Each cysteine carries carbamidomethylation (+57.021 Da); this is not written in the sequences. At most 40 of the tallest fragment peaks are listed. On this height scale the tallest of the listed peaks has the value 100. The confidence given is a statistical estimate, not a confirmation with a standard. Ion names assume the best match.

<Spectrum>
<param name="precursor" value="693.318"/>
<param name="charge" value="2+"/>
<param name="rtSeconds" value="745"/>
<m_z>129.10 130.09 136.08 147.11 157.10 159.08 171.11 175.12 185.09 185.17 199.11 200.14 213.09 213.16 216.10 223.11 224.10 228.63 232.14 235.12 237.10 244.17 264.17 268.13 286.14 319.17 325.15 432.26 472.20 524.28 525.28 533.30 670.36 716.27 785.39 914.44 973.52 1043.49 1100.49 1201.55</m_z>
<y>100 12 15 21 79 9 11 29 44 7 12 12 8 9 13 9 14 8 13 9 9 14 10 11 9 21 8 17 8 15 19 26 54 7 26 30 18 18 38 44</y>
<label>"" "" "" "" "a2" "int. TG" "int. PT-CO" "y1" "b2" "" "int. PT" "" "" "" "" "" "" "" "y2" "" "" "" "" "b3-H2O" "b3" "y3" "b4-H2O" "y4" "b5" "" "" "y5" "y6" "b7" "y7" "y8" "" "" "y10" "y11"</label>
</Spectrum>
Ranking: {"SPTGEEDHTLSGR": "99%"}
Modified residues: none
Molecular formula: C55H88N18O24
Explained intensity: 59%
Bonds covered: 10 of 12
Precursor neutral mass: 1384.621 Da
Peptide ends: one end was not made by the enzyme

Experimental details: The proteins had been digested by trypsin. Spectra were recorded on Q Exactive HF using HCD fragmentation.